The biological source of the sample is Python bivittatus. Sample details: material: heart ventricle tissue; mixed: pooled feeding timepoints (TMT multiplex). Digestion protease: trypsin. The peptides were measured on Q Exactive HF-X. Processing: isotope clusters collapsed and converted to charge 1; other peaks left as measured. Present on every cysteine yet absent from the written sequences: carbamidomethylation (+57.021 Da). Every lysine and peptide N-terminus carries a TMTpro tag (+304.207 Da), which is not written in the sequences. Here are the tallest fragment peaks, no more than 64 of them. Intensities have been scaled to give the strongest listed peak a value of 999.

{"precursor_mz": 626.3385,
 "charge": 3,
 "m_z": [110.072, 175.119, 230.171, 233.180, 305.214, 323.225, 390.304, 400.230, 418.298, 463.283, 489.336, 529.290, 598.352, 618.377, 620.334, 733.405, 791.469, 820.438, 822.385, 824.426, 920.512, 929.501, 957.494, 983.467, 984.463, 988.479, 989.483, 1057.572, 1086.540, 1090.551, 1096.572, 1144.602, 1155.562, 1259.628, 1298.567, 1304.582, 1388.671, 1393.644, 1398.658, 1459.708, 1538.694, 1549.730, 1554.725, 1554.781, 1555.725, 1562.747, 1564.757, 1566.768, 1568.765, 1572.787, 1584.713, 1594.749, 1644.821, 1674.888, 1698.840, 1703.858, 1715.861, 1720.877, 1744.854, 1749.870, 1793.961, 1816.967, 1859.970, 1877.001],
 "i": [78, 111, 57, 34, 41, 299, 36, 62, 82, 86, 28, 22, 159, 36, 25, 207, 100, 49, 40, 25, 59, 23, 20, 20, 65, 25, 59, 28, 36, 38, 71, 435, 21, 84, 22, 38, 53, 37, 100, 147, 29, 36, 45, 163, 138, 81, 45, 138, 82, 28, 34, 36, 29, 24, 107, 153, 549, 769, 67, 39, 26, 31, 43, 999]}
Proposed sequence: LAEDGPAIRN(+0.98)GRM(+15.99)R - 0.20; else LAEDGP(+15.99)AIRN(+0.98)GRMR - 0.15
The site of the modification is ambiguous.
Measured neutral mass: 1875.994 Da
Peak annotations under the best match: 175.119 (y1) | 1144.602 (y10) | 1259.628 (y11) | 1388.671 (y12) | 1459.708 (y13) | 418.298 (b1) | 489.336 (b2) | 618.377 (b3) | 733.405 (b4) | 390.304 (a1) | 620.334 (parent-H2O+++) | 1877.001 (parent) | 305.214 (cleaved tag)